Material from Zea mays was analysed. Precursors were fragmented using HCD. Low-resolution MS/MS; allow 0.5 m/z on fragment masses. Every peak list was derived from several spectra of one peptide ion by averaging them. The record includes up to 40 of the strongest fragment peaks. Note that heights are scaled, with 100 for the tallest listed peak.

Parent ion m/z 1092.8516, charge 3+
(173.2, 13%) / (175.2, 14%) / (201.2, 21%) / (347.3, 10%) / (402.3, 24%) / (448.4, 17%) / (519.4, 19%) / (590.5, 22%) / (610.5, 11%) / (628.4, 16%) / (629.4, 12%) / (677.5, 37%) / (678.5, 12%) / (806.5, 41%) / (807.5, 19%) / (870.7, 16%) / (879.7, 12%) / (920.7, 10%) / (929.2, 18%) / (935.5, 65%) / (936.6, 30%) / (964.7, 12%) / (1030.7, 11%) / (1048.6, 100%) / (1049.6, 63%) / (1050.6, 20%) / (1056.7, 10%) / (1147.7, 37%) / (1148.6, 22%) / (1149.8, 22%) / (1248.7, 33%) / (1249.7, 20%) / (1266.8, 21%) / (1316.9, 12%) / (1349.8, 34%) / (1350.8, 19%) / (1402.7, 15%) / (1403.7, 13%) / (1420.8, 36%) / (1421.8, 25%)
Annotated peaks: y1 +R 175.2 | y3 +TA 347.3 | y4 +T 448.4 | y5 +A 519.4 | y6 +A 590.5 | y7 +S 677.5 | y8 +E 806.5 | y9 +E 935.5 | y10 +L 1048.6 | y11 +V 1147.7 | y12 +T 1248.7 | y13 +T 1349.8 | y14 +A 1420.8 | y25++ 1149.8 | b2 +AE 201.2 | b5 +FDF 610.5 | b13 1402.7 | b18++ 879.7 | b20++ +VA 964.7 | y10-H2O 1030.7 | b18-H2O++ 870.7 | b22-H2O++ 1056.7 | a2 173.2 | b19++ or y20-H2O++ 929.2 | y7 M+1 678.5 | y9 M+1 936.6 | y10 M+1 1049.6 | y11 M+1 1148.6 | y12 M+1 1249.7 | y13 M+1 1350.8 | y14 M+1 1421.8
Call: AEFDFQQLGGHGDGGPSGVATTVLEESAATTAR (confidence 99%)
Modifications: none
Molecular formula: C139H214N40O52
Intensity explained: 85%